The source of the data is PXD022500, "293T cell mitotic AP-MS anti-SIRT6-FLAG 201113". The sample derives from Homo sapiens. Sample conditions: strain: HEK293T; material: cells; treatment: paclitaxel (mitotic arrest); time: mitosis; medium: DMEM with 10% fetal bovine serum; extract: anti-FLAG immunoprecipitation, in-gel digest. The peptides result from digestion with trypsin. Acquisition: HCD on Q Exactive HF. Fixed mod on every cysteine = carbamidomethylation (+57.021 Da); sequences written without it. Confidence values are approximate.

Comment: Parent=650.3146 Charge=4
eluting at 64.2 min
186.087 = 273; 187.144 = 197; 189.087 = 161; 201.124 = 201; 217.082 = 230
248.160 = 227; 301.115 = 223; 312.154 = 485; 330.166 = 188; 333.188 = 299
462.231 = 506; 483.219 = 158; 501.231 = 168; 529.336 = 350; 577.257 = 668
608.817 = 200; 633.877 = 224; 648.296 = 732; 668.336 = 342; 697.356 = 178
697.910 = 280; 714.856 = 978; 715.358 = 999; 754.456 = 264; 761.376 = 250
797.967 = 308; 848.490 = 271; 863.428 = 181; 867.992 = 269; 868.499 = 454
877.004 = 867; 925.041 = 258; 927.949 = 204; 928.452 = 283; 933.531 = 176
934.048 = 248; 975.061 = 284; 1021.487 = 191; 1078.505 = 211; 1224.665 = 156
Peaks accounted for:
mz,ion
189.087,a2
201.124,internal SL
217.082,b2
312.154,b3-18
330.166,b3
333.188,y3
462.231,y4
577.257,y5
608.817,y11(2+)
648.296,y6
668.336,internal PDRDLA
714.856,y13(2+)
715.358,y13(2+) iso1
761.376,y7
863.428,y16(2+)
927.949,y17(2+)
928.452,y17(2+) iso1
1078.505,y19(2+)
Candidate: DTILDWED[Dehydrated]SLPDRDLALADEASR
Match confidence: 70%
Other contenders: DTILDWEDS[Dehydrated]LPDRDLALADEASR (confidence 15%); another sequence or form (confidence 15%)
Protein: NAD-dependent protein deacylase sirtuin-6 (SIRT6, Q8N6T7); Protein positions: 183-205; Taxon: Homo sapiens